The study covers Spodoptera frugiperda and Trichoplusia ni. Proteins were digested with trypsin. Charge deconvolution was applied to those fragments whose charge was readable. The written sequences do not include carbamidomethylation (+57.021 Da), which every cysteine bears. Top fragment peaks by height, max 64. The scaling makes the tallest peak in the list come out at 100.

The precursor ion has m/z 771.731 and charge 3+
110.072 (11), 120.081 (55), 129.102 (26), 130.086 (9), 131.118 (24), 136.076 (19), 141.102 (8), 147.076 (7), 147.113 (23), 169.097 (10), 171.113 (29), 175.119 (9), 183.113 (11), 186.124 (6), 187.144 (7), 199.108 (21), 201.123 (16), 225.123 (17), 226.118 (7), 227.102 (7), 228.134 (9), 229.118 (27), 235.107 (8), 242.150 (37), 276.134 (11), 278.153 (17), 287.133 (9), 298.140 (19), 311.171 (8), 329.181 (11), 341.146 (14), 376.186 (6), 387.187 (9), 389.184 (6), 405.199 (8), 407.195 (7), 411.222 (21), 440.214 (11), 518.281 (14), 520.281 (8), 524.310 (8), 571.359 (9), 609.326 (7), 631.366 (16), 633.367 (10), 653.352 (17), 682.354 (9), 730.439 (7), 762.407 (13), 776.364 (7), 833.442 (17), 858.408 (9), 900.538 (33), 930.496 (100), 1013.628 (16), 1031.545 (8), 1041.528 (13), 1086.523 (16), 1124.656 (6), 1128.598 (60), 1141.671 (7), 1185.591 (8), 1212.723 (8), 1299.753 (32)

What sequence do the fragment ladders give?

The 3+ precursor at m/z 771.731 corresponds to a neutral mass of 2312.171 Da.

We read the y series from the C-terminus, starting from water plus a proton (19.018):
y1 147.113: +128.095 = K
y2 278.153: +131.040 = M
y3 407.195: +129.042 = E
y4 520.281: +113.086 = L/I
y5 633.367: +113.086 = L/I
y6 762.407: +129.040 = E
y7 833.442: +71.035 = A
y8 930.496: +97.054 = P
y9 1031.545: +101.049 = T
y10 1128.598: +97.053 = P
Last y -> MH+ (whole peptide): 1184.58 = a gap, left open

b series, read from the N-terminus, starting from a proton (1.007):
b2 229.118: +228.111 = a gap consistent with D + L/I, or E + V, or M + P
b3 376.186: +147.068 = F
b 1086.523: +710.337 = a gap, left open
b 1185.591: +99.068 = V

Putting the steps together: <gap 228.111>F<gap 710.337>VPTPAELLEMK. This is not a full sequence. Read L as L or I.

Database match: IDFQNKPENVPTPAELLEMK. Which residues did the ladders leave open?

Gap 228.111 -> ID (228.111)
Gap 710.337 -> QNKPEN (710.335)
Its calculated mass is 2312.172 Da, and the precursor gives 2312.171.

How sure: 99%
Fragment ions:
930.496 → y8
1128.598 → y10
120.081 → imm(F)
229.118 → b2
129.102 → y1-H2O
147.113 → y1
411.222 → internal PAEL
298.140 → internal PAE
653.352 → internal PAELLE
278.153 → y2
833.442 → y7
1086.523 → b9
201.123 → a2
341.146 → internal PEN
762.407 → y6
440.214 → internal PENV
633.367 → y5
130.086 → y1-NH3
311.171 → internal NVP
520.281 → y4
1185.591 → b10
1031.545 → y9
524.310 → internal PAELL
407.195 → y3
609.326 → internal PTPAEL
389.184 → y3-H2O
376.186 → b3